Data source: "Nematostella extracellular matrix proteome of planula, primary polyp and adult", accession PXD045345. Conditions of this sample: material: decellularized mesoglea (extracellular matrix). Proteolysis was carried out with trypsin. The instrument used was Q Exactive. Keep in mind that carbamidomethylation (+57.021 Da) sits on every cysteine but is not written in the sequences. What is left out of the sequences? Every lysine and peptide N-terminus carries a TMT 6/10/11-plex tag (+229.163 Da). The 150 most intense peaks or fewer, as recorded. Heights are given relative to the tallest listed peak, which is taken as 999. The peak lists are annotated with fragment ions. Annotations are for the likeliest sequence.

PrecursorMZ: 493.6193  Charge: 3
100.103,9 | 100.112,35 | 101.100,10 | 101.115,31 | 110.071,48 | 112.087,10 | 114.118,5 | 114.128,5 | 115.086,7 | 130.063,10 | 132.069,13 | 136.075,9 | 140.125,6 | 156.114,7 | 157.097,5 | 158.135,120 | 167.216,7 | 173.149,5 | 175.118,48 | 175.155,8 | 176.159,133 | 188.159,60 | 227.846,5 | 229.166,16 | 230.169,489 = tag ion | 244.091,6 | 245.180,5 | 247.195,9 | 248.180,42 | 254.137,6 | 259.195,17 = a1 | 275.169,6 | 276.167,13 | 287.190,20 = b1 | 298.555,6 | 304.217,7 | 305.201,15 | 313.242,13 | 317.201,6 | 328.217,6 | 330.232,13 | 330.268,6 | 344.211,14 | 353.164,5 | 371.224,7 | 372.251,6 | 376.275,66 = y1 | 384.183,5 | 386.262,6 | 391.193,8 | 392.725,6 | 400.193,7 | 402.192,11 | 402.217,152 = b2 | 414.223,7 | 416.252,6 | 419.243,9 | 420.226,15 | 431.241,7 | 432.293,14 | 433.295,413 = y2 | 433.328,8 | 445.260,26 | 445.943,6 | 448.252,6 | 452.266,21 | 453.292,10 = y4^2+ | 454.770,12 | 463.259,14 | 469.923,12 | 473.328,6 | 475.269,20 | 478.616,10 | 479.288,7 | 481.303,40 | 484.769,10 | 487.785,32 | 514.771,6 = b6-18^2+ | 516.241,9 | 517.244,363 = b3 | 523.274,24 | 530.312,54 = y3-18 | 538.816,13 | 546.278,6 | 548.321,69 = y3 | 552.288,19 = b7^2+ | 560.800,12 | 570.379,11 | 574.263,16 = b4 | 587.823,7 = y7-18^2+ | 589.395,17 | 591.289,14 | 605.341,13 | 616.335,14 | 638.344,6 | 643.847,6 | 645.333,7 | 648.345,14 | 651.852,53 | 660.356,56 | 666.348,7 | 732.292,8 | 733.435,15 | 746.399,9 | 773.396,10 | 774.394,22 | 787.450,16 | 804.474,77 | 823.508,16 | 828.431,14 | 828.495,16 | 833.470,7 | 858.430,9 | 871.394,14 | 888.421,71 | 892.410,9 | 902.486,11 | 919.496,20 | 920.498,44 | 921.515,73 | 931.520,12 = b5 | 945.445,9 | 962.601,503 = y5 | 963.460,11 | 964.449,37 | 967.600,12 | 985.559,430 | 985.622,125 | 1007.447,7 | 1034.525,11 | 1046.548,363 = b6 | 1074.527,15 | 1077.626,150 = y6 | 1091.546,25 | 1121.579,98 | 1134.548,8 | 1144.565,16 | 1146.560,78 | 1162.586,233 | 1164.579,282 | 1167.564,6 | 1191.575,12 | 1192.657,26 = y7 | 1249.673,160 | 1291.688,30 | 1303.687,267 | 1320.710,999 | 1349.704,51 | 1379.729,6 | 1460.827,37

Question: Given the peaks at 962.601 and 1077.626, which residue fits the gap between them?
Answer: They sit 115.025 apart, and that matches aspartate (D) (residue mass 115.027).

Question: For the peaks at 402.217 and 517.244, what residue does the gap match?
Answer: The spacing of 115.027 matches aspartate (D), whose residue mass is 115.027.

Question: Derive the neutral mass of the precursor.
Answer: Applying (m/z − 1.00728) × 3 yields 1477.836 Da.

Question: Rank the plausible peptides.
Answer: GDDGKDGK
ID confidence: very strong
Also possible: -

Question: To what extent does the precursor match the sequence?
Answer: Calculated m/z: 493.6188; error: +1.1 ppm.

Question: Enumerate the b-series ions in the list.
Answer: b1, b2, b3, b4, b5, b6 and b7.